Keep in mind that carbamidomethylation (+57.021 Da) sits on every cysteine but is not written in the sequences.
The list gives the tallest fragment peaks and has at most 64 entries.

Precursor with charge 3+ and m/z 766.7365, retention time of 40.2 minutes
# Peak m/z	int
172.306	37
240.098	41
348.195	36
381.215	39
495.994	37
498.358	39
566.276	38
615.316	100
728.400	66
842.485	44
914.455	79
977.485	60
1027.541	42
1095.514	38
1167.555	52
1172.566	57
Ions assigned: 381.215 [y3], 615.316 [y5], 728.400 [y6], 1172.566 [y10], 914.455 [b8], 1027.541 [b9], 240.098 [b2-H2O]
Suggested sequence: EQNSLKDVLVDSELLYAYAK, probable, 90%
Formula: C103H164N24O35 | Precursor error: +3.7 ppm | Bond coverage: 6 of 19 | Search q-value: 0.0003

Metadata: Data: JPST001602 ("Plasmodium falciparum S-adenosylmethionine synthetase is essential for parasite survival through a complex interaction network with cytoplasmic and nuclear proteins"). The digest was prepared with trypsin. Fragmentation type: HCD.